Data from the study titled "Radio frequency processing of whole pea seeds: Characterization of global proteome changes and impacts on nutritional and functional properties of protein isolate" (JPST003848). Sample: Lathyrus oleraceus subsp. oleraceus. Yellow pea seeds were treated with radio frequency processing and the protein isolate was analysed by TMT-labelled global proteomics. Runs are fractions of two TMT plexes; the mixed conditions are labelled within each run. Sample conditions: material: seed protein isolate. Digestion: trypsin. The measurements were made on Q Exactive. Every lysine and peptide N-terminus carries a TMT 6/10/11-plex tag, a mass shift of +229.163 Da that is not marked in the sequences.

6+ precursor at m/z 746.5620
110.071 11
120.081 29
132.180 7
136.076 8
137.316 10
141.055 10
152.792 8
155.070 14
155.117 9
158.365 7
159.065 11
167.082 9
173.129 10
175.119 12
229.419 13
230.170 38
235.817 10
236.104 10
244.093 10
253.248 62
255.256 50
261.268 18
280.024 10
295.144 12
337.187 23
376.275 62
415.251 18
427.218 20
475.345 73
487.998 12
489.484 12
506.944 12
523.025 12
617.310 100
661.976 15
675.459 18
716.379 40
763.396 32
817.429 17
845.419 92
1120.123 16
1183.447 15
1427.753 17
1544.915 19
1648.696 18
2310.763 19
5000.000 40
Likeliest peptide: ANSDVEPPAAPSIEPSSSVLENEESISQFFIQVASLVK
Probability: 60%
Other contenders: none
Measured neutral mass: 4473.328 Da
Marked peaks:
120.081	imm F
230.170	intact tag
337.187	int(PPAA)
376.275	y1
415.251	b2
427.218	int(PSIE)
475.345	y2
617.310	b4
675.459	y4
716.379	b5
817.429	a6
845.419	b6